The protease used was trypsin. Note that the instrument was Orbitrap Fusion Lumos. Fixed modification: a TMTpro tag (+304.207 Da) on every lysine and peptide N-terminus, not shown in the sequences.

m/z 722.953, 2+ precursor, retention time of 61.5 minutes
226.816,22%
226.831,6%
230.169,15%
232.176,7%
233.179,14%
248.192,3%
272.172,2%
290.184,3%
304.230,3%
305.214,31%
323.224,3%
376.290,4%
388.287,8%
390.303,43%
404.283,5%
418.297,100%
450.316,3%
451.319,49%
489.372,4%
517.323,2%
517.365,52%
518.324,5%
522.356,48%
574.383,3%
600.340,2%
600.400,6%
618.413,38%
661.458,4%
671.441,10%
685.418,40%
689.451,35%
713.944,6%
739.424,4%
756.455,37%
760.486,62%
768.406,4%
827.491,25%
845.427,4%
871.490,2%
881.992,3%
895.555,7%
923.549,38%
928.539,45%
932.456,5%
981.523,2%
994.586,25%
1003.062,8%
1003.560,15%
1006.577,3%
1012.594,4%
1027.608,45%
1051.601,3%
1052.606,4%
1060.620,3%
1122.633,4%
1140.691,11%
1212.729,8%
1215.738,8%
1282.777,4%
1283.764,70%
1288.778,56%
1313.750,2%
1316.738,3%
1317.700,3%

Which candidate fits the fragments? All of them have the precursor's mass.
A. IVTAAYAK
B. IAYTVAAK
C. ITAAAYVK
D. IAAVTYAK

A fits best. Ion matches (b and y): 14 for A, 6 for B, 4 for C and 8 for D.

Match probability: 99%
Ions assigned:
451.32,y1
522.36,y2
685.42,y3
756.46,y4
827.49,y5
928.54,y6
1027.61,y7
418.30,b1
517.37,b2
618.41,b3
689.45,b4
760.49,b5
923.55,b6
994.59,b7
739.42,y4-NH3
600.40,b3-H2O
671.44,b4-H2O
390.30,a1
489.37,a2
661.46,a4
895.56,a6
713.94,prec-H2O++
305.21,whole tag